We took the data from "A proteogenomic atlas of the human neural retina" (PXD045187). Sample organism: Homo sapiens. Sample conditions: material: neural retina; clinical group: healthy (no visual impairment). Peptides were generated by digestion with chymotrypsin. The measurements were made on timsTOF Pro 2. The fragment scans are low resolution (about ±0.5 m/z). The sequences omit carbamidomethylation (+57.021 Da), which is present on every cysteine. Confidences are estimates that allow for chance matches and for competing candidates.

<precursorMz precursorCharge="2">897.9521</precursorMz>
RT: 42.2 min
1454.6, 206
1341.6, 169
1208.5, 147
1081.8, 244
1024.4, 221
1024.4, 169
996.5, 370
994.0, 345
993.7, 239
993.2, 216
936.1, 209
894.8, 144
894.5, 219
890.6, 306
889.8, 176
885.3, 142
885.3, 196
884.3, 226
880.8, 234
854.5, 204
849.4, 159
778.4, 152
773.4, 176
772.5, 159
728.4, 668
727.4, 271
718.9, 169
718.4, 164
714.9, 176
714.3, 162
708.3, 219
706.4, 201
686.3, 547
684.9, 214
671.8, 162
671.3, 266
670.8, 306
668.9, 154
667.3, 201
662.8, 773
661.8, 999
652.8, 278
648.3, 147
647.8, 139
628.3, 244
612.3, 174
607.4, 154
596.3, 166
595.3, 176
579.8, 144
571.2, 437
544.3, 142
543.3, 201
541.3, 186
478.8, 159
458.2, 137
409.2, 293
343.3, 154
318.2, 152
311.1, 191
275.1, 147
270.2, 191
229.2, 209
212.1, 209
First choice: ACPNQDPLQGTTGLIPL - fairly high
Modifications: only the fixed ones; Calculated mass: 1793.8982 Da; Intensity explained: 14%; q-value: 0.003; Protein match: Superoxide dismutase [Mn], mitochondrial (SOD2, P04179); Protein positions: 163-179; Measured neutral mass: 1793.890 Da; Specificity: one end was not made by the enzyme; Stretches of unproven order: A1-Q5, P7-Q9, T11-I15, P16-L17
Interpreted peaks:
686.3: b6
571.2: b5
1024.4: b9
229.2: y2
543.3: a5
311.1: b3-18
595.3: y6-18
714.3: y7